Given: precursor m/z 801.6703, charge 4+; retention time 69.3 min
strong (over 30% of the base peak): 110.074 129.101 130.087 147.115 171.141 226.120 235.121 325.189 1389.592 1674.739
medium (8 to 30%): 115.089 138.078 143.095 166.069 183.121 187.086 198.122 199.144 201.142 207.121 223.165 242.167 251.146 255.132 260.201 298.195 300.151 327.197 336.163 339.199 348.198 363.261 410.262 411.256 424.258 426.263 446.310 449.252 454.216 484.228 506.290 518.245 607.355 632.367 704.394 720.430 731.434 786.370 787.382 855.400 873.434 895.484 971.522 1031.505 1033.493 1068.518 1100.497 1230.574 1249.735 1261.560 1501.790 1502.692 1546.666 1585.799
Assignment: LPQVVVTPHLGASTEEAQDRAGTDVADSVLK (confidence 60%)
Neutral mass: 3202.652 Da
Identified fragments: imm H 110.07 | y1-NH3 130.09 | y1 147.12 | y2 260.20 | b3 339.20 | y6 632.37 | b7-NH3 720.43 | y7 731.43

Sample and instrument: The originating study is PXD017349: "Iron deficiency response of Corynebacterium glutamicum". Biological source: Corynebacterium glutamicum ATCC 13032. Experimental condition: strain: ATCC 13032; genotype: wild type; material: cells; medium: glucose minimal medium; time: late exponential phase; treatment: regular iron; dose: 36 µM iron. Digestion protease: trypsin. These spectra were measured on TripleTOF 6600.